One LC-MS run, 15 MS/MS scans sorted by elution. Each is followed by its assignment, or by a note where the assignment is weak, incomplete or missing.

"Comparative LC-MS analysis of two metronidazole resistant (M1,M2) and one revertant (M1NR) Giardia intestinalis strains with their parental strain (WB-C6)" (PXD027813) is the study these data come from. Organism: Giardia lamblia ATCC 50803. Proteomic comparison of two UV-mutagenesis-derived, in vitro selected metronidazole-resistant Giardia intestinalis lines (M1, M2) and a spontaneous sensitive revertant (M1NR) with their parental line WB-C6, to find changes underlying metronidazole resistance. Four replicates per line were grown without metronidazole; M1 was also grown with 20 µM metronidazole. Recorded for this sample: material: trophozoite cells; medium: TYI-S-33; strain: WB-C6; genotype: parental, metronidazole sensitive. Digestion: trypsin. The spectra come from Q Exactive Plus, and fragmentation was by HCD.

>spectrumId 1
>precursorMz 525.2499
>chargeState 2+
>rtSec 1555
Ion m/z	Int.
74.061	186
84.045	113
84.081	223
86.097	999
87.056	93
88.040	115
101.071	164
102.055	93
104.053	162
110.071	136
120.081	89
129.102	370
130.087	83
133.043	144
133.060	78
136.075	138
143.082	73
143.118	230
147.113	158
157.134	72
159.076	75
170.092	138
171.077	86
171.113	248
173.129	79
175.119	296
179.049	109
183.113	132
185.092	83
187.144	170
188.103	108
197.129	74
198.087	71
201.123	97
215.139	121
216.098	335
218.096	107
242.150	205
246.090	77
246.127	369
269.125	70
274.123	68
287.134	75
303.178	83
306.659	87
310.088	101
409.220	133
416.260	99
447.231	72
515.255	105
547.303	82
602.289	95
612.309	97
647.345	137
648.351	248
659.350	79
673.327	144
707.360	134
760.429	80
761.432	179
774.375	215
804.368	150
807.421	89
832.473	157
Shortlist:
1. C[+57.0215]LDNEAAVR as its M+2 isotope | 0.55
Peak labels:
  84.045 E-18 immonium
  86.097 L/I immonium
  87.056 N immonium
  88.040 D immonium
  102.055 E immonium
  133.043 a1
  175.119 y1
  242.150 int. AAV
  246.127 a2
  274.123 b2
  416.260 y4
  659.350 y6
  774.375 y7

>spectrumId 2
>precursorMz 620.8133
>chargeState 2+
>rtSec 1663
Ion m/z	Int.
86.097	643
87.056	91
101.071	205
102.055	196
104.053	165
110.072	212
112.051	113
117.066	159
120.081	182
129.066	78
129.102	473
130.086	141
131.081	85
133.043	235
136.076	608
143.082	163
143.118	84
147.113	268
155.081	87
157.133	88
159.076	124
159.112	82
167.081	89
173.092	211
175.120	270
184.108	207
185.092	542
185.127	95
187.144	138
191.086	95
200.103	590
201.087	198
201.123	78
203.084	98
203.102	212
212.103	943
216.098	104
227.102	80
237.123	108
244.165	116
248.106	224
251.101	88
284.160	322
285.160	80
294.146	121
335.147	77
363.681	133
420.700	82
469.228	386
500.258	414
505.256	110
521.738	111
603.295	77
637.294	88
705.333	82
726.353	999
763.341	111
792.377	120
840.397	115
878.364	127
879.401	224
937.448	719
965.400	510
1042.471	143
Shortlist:
1. TTVPNPEPNGGR as its M+2 isotope | 0.99
Chemical formula: C51H83N17O19
Theoretical neutral mass: 1237.6051 Da
Backbone bonds with an ion: 6 of 11
Protein: Kinase, NEK (GL50803_0015953, A8BGN5)
Protein positions: 234-245
Protein's organism: Giardia intestinalis
Peak labels:
  87.056 N immonium
  102.055 E immonium
  175.120 y1
  185.092 b2-18
  203.102 b2
  284.160 b3-18
  363.681 y7^2
  420.700 y8^2
  469.228 y9^2
  500.258 y5
  726.353 y7
  840.397 y8
  937.448 y9

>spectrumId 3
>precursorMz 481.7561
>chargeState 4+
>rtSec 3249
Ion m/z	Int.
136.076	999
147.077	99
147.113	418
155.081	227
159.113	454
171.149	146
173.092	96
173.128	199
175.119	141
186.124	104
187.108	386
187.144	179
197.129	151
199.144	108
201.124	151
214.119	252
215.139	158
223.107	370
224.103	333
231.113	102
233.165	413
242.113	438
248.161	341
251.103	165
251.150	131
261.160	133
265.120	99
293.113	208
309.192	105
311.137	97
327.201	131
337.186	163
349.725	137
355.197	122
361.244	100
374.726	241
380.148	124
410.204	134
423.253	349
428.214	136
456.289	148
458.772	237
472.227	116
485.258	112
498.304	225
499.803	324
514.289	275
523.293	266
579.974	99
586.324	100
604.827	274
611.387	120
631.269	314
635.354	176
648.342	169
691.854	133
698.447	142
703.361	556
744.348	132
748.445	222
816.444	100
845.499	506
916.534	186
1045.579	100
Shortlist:
1. VSPGSISSYEAPHIHITK as its M+1 isotope | 0.99
Chemical formula: C86H135N23O27
Theoretical neutral mass: 1921.9898 Da
Backbone bonds with an ion: 14 of 17
Protein: Ankyrin repeat protein 1 (GL50803_0017568, A0A644F7J0)
Protein positions: 189-206
Protein's organism: Giardia intestinalis
Peak labels:
  136.076 Y immonium
  147.113 y1
  155.081 int. PG
  159.113 a2
  173.128 int. SI-28
  187.108 b2
  187.144 int. IT-28
  197.129 int. IT-18
  201.124 int. SI
  215.139 int. IT
  223.107 int. SY-28
  224.103 int. SPG-18
  242.113 int. SPG
  248.161 y2
  251.103 int. SY
  251.150 int. HI
  265.120 int. YE-28
  293.113 int. YE
  355.197 int. PGSI
  361.244 y3
  374.726 y6^2
  380.148 int. SYE
  410.204 b5-18
  423.253 y7^2
  428.214 b5
  458.772 y8^2
  485.258 int. PHIH
  498.304 y4
  514.289 y9-18^2
  523.293 y9^2
  604.827 y10^2
  611.387 y5
  648.342 y11^2
  691.854 y12^2
  748.445 y6
  845.499 y7
  916.534 y8
  1045.579 y9

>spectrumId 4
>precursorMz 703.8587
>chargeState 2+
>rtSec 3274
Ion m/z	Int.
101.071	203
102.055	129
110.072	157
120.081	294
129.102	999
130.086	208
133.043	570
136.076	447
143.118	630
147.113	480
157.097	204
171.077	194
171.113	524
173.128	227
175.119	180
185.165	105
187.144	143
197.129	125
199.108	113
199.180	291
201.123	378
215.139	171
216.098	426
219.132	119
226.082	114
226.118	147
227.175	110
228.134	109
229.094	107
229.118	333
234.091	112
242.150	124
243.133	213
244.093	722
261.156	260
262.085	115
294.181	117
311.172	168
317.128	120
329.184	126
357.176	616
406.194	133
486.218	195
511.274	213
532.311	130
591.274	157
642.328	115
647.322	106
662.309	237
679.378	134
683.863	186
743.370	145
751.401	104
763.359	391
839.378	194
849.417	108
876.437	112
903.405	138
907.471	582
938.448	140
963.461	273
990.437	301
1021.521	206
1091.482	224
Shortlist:
1. LGASINNGTADIMK as its M+2 isotope | 0.75
Peak labels:
  129.102 y1-18
  130.086 y1-17
  143.118 a2
  147.113 y1
  171.113 b2
  242.150 b3
  311.172 b4-18
  329.184 b4
  849.417 y8
  963.461 y9

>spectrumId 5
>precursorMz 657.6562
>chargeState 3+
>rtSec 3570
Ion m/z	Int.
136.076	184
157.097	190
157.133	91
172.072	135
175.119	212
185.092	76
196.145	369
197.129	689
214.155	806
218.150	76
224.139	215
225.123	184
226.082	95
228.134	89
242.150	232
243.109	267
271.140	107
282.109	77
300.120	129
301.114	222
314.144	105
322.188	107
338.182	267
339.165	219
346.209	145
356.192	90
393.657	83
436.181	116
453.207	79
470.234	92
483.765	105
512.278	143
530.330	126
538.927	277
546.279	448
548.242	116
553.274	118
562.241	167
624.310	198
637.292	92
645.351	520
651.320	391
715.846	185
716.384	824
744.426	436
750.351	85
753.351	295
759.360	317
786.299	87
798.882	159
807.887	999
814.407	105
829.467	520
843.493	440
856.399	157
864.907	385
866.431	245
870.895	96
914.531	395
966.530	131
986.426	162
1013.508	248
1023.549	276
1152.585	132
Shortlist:
1. QINPSDYEGHLAVSHFR as its M+1 isotope | 0.99
Chemical formula: C87H128N26O27
Theoretical neutral mass: 1968.9442 Da
Backbone bonds with an ion: 13 of 16
Protein: Heat shock protein 90 (GL50803_0098054, A0A644F9H9)
Protein positions: 293-309
Protein's organism: Giardia intestinalis
Peak labels:
  136.076 Y immonium
  157.097 int. PS-28
  175.119 y1
  185.092 int. PS
  214.155 a2
  224.139 b2-18
  225.123 b2-17
  228.134 int. IN
  242.150 b2
  282.109 int. PSD-18
  300.120 int. PSD
  322.188 y2
  338.182 b3-18
  339.165 b3-17
  356.192 b3
  483.765 y8^2
  512.278 y9^2
  538.927 y14^3
  546.279 y4
  562.241 b10-18^2
  637.292 b6-18
  645.351 y5
  651.320 precursor-18^3
  715.846 y12^2
  716.384 y6
  750.351 y13-18^2
  759.360 y13^2
  798.882 y14-18^2
  807.887 y14^2
  829.467 y7
  856.399 y15-17^2
  864.907 y15^2
  966.530 y8
  986.426 b9-18
  1023.549 y9
  1152.585 y10

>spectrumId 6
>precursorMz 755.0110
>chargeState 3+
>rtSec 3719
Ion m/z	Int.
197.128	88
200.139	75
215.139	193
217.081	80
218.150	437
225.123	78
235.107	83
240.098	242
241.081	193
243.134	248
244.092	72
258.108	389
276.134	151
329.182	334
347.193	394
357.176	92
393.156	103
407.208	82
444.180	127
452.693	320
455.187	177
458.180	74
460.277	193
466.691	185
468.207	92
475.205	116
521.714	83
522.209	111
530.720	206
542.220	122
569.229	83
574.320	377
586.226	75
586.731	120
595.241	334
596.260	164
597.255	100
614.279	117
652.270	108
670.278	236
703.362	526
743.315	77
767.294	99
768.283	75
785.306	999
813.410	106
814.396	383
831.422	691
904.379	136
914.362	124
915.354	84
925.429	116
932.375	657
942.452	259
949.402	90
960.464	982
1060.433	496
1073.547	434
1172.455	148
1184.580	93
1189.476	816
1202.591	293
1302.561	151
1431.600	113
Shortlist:
1. DTTHSQDFQELEQENIEAK as its M+1 isotope | 0.99
Chemical formula: C94H144N26O39
Theoretical neutral mass: 2261.0084 Da
Backbone bonds with an ion: 15 of 18
Protein: Ankyrin repeat protein 3 (GL50803_0061564, A0A644EY11)
Protein positions: 942-960
Protein's organism: Giardia intestinalis
Peak labels:
  200.139 y2-18
  215.139 int. EL-28
  217.081 b2
  218.150 y2
  225.123 int. EL-18
  240.098 int. QE-18
  243.134 int. EL
  244.092 int. QD
  258.108 int. QE
  276.134 int. FQ
  329.182 y3-18
  347.193 y3
  357.176 int. ENI
  393.156 b7^2
  407.208 y7-18^2
  455.187 b4
  458.180 b8-17^2
  460.277 y4
  466.691 b8^2
  521.714 b9-18^2
  522.209 b9-17^2
  530.720 b9^2
  542.220 b5
  574.320 y5
  586.731 b10-17^2
  595.241 b10^2
  652.270 b6-18
  670.278 b6
  703.362 y6
  767.294 b7-18
  768.283 b7-17
  785.306 b7
  813.410 y7-18
  814.396 y7-17
  831.422 y7
  904.379 a8
  914.362 b8-18
  915.354 b8-17
  932.375 b8
  942.452 y8-18
  960.464 y8
  1060.433 b9
  1073.547 y9
  1172.455 b10-17
  1184.580 y10-18
  1189.476 b10
  1202.591 y10
  1302.561 b11
  1431.600 b12

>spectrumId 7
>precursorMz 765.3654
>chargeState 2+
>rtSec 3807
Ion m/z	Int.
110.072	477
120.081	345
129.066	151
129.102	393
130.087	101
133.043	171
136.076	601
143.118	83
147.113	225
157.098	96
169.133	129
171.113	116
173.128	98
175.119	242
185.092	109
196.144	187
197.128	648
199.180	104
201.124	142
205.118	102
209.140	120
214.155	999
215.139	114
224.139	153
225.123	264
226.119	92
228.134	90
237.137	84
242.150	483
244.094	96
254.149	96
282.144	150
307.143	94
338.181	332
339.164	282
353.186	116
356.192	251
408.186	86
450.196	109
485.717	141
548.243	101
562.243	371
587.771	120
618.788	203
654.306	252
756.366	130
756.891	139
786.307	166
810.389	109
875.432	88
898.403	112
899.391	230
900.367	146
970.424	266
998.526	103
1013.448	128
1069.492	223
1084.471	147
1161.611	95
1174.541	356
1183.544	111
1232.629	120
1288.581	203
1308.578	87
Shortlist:
1. QINPSDYEGHLAVS | 0.55
Peak labels:
  110.072 H immonium
  136.076 Y immonium
  143.118 int. AV-28
  157.098 int. PS-28
  171.113 int. AV
  185.092 int. PS
  205.118 y2
  214.155 a2
  224.139 b2-18
  225.123 b2-17
  228.134 int. IN
  242.150 b2
  338.181 b3-18
  339.164 b3-17
  356.192 b3
  562.243 b10-18^2
  587.771 y11^2
  618.788 b11-18^2
  654.306 b12-18^2
  756.366 precursor-18^2
  875.432 y8
  1174.541 y11
  1288.581 y12
  1308.578 b12-17

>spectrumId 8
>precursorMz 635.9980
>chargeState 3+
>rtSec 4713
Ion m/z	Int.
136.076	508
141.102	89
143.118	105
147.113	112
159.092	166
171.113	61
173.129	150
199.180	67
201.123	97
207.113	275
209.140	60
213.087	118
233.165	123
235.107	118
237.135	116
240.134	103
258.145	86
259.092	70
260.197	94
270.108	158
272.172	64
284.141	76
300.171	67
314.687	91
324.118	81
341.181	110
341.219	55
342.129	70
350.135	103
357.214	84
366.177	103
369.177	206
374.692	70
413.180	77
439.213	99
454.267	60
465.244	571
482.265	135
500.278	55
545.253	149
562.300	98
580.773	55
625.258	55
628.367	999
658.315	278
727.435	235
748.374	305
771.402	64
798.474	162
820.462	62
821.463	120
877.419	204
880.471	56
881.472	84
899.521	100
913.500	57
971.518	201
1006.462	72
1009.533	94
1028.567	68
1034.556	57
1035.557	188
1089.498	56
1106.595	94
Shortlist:
1. HVEVPWEETAVPGDVLK as its M+1 isotope | 0.99
Chemical formula: C87H133N21O27
Theoretical neutral mass: 1903.9680 Da
Backbone bonds with an ion: 12 of 16
Protein: Phosphoglucomutase (GL50803_0017254, E2RU18)
Protein positions: 191-207
Protein's organism: Giardia intestinalis
Peak labels:
  143.118 int. AV-28
  147.113 y1
  159.092 W immonium
  171.113 int. AV
  209.140 a2
  237.135 b2
  259.092 int. EE
  260.197 y2
  270.108 int. PGD
  284.141 int. PW
  314.687 y6^2
  366.177 b3
  369.177 int. VPGD
  374.692 b6^2
  413.180 int. PWE
  439.213 b7^2
  465.244 b4
  545.253 b9-18^2
  562.300 b5
  580.773 b10-18^2
  628.367 y6
  727.435 y7
  748.374 b6
  798.474 y8
  877.419 b7
  899.521 y9
  1006.462 b8
  1028.567 y10
  1089.498 b9-18

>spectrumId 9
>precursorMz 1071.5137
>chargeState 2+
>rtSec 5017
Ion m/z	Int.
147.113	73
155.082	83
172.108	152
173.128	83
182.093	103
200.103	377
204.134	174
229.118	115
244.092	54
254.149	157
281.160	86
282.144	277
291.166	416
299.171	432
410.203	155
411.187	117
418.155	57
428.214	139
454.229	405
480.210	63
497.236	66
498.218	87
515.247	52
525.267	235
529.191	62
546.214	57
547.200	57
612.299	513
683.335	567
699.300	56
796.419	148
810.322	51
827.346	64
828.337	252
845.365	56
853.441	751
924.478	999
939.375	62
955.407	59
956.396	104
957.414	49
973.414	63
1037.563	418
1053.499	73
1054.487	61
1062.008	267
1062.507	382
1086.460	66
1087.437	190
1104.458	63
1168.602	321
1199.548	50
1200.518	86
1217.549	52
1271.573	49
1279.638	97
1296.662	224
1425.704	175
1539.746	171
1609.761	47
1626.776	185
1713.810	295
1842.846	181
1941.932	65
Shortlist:
1. QAVESSNEQMIAGLASAYSGK as its M+1 isotope | 0.99
Chemical formula: C89H145N25O34S
Theoretical neutral mass: 2140.0106 Da
Backbone bonds with an ion: 19 of 20
Peak labels:
  147.113 y1
  172.108 a2
  182.093 b2-18
  200.103 b2
  204.134 y2
  229.118 int. VE
  244.092 int. NE
  281.160 b3-18
  282.144 b3-17
  291.166 y3
  299.171 b3
  410.203 b4-18
  411.187 b4-17
  418.155 int. ESSN
  428.214 b4
  454.229 y4
  497.236 b5-18
  498.218 b5-17
  515.247 b5
  525.267 y5
  612.299 y6
  683.335 y7
  699.300 b7-17
  796.419 y8
  827.346 b8-18
  828.337 b8-17
  845.365 b8
  853.441 y9
  924.478 y10
  955.407 b9-18
  956.396 b9-17
  973.414 b9
  1037.563 y11
  1062.008 precursor-18^2
  1062.507 precursor-17^2
  1086.460 b10-18
  1087.437 b10-17
  1104.458 b10
  1168.602 y12
  1200.518 b11-17
  1217.549 b11
  1279.638 y13-17
  1296.662 y13
  1425.704 y14
  1539.746 y15
  1609.761 y16-17
  1626.776 y16
  1713.810 y17
  1842.846 y18
  1941.932 y19

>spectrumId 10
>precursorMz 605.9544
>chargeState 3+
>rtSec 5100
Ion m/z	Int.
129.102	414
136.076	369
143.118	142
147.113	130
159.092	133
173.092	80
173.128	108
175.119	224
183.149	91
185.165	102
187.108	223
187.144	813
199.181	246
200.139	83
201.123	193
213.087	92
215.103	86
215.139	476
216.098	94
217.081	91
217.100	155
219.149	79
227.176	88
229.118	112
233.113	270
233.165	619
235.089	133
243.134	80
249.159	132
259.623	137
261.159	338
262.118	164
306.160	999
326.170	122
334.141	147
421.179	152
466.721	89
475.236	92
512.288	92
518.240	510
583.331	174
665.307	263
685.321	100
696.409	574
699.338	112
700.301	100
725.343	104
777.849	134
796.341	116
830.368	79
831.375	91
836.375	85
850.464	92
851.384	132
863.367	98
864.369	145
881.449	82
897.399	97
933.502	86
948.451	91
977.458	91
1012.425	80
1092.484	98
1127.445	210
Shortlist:
1. IFADLKDDTMFPDMR as its M+1 isotope | 0.99
Chemical formula: C80H123N19O25S2
Theoretical neutral mass: 1813.8379 Da
Backbone bonds with an ion: 10 of 14
Protein: Uncharacterized protein (GL50803_00137753, A8BYT7)
Protein positions: 585-599
Protein's organism: Giardia intestinalis
Peak labels:
  175.119 y1
  233.165 a2
  259.623 y4^2
  261.159 b2
  306.160 y2
  334.141 int. FAD
  518.240 y4
  665.307 y5
  777.849 y13^2
  796.341 y6
  851.384 y14^2
  897.399 y7
  1012.425 y8
  1127.445 y9

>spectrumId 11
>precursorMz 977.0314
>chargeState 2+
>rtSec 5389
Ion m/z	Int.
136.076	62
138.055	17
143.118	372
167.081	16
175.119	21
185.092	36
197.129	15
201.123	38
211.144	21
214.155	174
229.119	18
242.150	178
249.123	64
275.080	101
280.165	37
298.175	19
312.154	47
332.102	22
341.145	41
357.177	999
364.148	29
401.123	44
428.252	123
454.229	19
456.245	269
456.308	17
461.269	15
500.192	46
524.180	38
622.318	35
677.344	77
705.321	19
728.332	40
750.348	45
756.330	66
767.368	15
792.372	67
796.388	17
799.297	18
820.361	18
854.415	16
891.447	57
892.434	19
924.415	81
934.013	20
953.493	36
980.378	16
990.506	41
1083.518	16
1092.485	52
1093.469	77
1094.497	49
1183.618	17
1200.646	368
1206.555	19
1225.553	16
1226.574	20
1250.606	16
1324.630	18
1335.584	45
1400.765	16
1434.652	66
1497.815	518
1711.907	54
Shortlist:
1. [+57.0215]-IADVPSIPLVVDTDNVTK | 0.75
Peak labels:
  143.118 a1
  167.081 int. PS-18
  185.092 int. PS
  197.129 int. VP
  201.123 int. SI
  211.144 int. IP
  214.155 a2
  242.150 b2
  280.165 int. PSI-18
  298.175 int. PSI
  312.154 int. DVP
  357.177 b3
  428.252 a4
  456.245 b4
  461.269 y4
  622.318 b6-18
  677.344 y6
  792.372 y7
  891.447 y8
  990.506 y9
  1183.618 y11-17
  1200.646 y11
  1400.765 y13
  1497.815 y14
  1711.907 y16

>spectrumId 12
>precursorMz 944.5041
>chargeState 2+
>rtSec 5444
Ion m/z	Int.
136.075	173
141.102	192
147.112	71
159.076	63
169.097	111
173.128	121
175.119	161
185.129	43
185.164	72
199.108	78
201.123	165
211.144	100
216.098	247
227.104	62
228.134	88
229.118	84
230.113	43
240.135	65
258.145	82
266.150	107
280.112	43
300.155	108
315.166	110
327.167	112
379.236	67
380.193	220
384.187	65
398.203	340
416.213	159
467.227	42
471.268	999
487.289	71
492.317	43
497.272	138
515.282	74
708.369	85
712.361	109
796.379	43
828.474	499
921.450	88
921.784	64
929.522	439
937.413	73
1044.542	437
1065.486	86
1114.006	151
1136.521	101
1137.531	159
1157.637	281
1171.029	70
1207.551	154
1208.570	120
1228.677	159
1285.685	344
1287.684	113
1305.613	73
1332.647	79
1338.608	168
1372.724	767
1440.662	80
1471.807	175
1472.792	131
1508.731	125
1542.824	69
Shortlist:
1. SLGSAVSGALDTPFIPAGAR as its M+1 isotope | 0.99
Chemical formula: C83H135N23O27
Theoretical neutral mass: 1885.9898 Da
Backbone bonds with an ion: 13 of 19
Protein: Uncharacterized protein (GL50803_0017332, A0A644EYR3)
Protein positions: 1147-1166
Protein's organism: Giardia intestinalis
Peak labels:
  141.102 int. PA-28
  159.076 int. SA
  169.097 int. PA
  173.128 a2
  175.119 y1
  185.129 int. AL
  199.108 int. TP
  201.123 b2
  211.144 int. IP
  216.098 int. GSA
  229.118 int. LD
  240.135 b3-18
  258.145 b3
  300.155 int. ALD
  315.166 int. GSAV
  327.167 b4-18
  398.203 b5-18
  416.213 b5
  471.268 y5
  487.289 a6
  497.272 b6-18
  515.282 b6
  712.361 b9-18
  828.474 y8
  929.522 y9
  1044.542 y10
  1157.637 y11
  1228.677 y12
  1285.685 y13
  1372.724 y14
  1471.807 y15
  1542.824 y16

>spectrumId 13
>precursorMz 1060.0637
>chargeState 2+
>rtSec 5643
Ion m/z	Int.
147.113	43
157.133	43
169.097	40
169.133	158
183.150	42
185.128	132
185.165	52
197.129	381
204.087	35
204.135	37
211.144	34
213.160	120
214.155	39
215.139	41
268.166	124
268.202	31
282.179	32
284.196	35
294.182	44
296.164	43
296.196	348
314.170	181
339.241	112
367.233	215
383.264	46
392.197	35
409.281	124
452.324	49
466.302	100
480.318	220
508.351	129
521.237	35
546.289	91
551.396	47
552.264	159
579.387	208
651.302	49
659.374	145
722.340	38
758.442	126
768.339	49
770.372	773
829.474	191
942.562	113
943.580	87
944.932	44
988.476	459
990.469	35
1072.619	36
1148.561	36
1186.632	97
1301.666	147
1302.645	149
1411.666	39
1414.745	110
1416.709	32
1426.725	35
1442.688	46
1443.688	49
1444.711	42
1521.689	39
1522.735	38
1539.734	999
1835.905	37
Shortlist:
1. IVAPVVPPELDPEQIEGMGK as its M+1 isotope | 0.99
Chemical formula: C95H156N22O30S
Theoretical neutral mass: 2117.1078 Da
Backbone bonds with an ion: 10 of 19
Protein: Ankyrin repeat protein 1 (GL50803_0011165, A8B823)
Protein positions: 228-247
Protein's organism: Giardia intestinalis
Peak labels:
  147.113 y1
  169.097 int. AP
  169.133 int. PV-28
  185.165 a2
  197.129 int. PV
  204.135 y2
  213.160 b2
  268.166 int. VAP
  284.196 b3
  294.182 int. VPP
  296.196 int. PVV
  367.233 int. VAPV
  392.197 y4
  452.324 a5
  480.318 b5
  521.237 y5
  551.396 a6
  552.264 int. PPELD
  579.387 b6
  770.372 y14^2
  988.476 y9
  1442.688 y13
  1443.688 y13 M+1
  1539.734 y14

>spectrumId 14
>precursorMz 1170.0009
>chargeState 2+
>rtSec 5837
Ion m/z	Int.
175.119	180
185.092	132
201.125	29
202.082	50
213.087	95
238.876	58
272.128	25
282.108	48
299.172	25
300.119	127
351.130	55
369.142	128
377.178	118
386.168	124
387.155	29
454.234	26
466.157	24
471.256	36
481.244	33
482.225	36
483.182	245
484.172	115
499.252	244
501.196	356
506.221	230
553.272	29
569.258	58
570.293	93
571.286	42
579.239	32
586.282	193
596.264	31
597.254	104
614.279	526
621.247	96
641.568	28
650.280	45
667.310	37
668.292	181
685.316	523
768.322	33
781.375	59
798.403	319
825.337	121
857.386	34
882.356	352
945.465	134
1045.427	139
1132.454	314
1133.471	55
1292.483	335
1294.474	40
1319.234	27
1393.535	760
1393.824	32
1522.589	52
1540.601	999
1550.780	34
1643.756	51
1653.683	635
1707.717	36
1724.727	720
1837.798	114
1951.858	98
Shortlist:
1. DPSSNIALFTC[+57.0215]SYGGFDESDR as its M+1 isotope | 0.99
Chemical formula: C99H144N26O38S
Theoretical neutral mass: 2336.9856 Da
Backbone bonds with an ion: 18 of 20
Protein: Kinase, NEK (GL50803_0015409, A8BH19)
Protein positions: 32-52
Protein's organism: Giardia intestinalis
Peak labels:
  175.119 y1
  185.092 a2
  202.082 int. SN
  213.087 b2
  272.128 a3
  282.108 b3-18
  299.172 int. NIA
  300.119 b3
  369.142 b4-18
  377.178 y3
  386.168 int. PSSN
  387.155 b4
  483.182 b5-18
  484.172 b5-17
  499.252 int. PSSNI
  501.196 b5
  506.221 y4
  586.282 a6
  596.264 b6-18
  597.254 b6-17
  614.279 b6
  621.247 y5
  667.310 b7-18
  668.292 b7-17
  685.316 b7
  768.322 y6
  781.375 b8-17
  798.403 b8
  825.337 y7
  882.356 y8
  945.465 b9
  1045.427 y9
  1132.454 y10
  1292.483 y11
  1393.535 y12
  1522.589 y13-18
  1540.601 y13
  1653.683 y14
  1707.717 y15-17
  1724.727 y15
  1837.798 y16
  1951.858 y17

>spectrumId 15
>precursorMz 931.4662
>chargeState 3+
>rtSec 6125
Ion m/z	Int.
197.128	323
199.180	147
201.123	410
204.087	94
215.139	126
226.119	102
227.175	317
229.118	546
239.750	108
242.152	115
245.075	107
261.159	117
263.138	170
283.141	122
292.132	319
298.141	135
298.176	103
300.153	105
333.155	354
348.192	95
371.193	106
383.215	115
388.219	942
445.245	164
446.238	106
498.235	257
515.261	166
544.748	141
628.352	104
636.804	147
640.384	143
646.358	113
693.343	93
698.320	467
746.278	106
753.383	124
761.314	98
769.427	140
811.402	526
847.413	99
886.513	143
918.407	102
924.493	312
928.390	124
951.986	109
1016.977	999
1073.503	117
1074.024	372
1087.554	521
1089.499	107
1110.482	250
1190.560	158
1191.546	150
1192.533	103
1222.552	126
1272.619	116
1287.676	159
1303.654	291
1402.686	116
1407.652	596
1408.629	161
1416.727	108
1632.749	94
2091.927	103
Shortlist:
1. SIGQFIIPTDSTEDSIYILAEDHAR as its M+1 isotope | 0.90
Chemical formula: C123H191N31O43
Theoretical neutral mass: 2790.3712 Da
Backbone bonds with an ion: 11 of 24
Protein: Dipeptidyl-peptidase 4 (DPP, Q95WU5)
Protein positions: 380-404
Protein's organism: Giardia intestinalis
Peak labels:
  201.123 b2
  333.155 int. GQF
  383.215 y3
  446.238 int. IGQF
  498.235 y4
  515.261 b5-18
  628.352 b6-18
  646.358 b6
  693.343 y12-17^2
  698.320 y6
  811.402 y7
  924.493 y8
  1016.977 y18^2
  1073.503 y19^2
  1087.554 y9
  1287.676 y11
  1402.686 y12